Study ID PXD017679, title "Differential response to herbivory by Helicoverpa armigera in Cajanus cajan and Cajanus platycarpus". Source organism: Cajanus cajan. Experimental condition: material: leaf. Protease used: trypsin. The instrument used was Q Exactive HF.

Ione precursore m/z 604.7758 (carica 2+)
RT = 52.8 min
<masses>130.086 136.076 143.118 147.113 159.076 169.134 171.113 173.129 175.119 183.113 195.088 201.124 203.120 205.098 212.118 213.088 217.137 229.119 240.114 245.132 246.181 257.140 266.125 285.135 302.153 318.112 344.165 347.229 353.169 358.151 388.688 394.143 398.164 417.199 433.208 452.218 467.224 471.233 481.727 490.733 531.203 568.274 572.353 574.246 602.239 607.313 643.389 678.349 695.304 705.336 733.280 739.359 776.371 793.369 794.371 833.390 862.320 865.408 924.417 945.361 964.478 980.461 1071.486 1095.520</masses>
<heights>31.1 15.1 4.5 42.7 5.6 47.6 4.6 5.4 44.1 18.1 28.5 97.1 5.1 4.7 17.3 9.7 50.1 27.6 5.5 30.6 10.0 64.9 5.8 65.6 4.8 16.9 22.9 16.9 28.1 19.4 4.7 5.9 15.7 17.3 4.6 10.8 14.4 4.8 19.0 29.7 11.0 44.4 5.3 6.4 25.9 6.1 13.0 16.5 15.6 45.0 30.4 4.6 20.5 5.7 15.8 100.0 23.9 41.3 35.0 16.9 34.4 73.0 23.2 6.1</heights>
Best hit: HFMDAM(ox)E(me)AVK, 85%
Formula: C52H81N13O16S2
Theoretical neutral mass: 1207.5366 Da
Precursor error: +0.4 ppm
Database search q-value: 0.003
Source protein: Peptidase M16C associated domain-containing protein (KK1_033364, A0A151RRD0)
Measured neutral mass: 1207.537 Da
Residues the ladder does not order: M6-A8
Peaks accounted for:
m/z 147.113: y1
m/z 246.181: y2
m/z 607.313: y5
m/z 678.349: y6
m/z 793.369: y7
m/z 924.417: y8
m/z 1071.486: y9
m/z 285.135: b2
m/z 531.203: b4
m/z 602.239: b5
m/z 130.086: y1-17
m/z 398.164: b3-18
m/z 945.361: b8-18
m/z 257.140: a2
m/z 574.246: a5
m/z 318.112: internal MDA
m/z 394.143: internal FMD